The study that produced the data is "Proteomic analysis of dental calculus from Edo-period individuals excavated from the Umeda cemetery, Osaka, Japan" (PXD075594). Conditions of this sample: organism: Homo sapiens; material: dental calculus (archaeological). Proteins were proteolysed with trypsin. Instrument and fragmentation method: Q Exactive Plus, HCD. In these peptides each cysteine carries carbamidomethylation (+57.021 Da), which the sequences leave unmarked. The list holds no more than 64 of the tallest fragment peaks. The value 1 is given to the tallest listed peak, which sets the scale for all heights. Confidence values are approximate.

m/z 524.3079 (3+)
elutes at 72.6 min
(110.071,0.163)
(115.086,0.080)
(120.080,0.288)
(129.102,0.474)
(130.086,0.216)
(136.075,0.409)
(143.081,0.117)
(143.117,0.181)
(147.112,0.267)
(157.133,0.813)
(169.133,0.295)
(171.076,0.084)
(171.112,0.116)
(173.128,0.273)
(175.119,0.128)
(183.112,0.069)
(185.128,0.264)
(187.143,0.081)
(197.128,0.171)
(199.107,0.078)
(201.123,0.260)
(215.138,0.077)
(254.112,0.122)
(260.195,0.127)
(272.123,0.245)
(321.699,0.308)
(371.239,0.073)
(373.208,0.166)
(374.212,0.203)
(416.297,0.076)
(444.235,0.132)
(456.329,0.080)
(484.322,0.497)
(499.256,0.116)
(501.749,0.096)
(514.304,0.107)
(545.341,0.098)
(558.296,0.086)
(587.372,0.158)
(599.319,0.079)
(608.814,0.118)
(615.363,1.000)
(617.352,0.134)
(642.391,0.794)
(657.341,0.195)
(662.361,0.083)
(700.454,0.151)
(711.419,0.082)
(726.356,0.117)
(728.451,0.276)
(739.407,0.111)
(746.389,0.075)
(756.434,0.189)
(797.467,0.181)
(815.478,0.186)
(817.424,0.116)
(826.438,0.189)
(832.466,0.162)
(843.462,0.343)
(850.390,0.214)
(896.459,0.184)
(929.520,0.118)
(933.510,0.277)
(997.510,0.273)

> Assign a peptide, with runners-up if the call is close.
RLTLMLSNPERLK
How sure: 99%

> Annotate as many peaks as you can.
129.102 [y1-H2O] | 130.086 [y1-NH3] | 147.112 [y1] | 260.195 [y2] | 321.699 [y5^2+] | 371.239 [b3] | 416.297 [y3] | 456.329 [a4] | 484.322 [b4] | 545.341 [y4] | 587.372 [a5] | 615.363 [b5] | 642.391 [y5] | 700.454 [a6] | 711.419 [b6-NH3] | 728.451 [b6] | 739.407 [y6-NH3] | 756.434 [y6] | 797.467 [b7-H2O] | 815.478 [b7] | 826.438 [y7-NH3] | 843.462 [y7] | 929.520 [b8]
Likely also present: ALSTTVTGIEM[Oxidation]FRK, 3+, precursor 523.95. Ions: 185.128 [b2] | 373.208 [b4] | 726.356 [y5] | 896.459 [y7] | 997.510 [y8]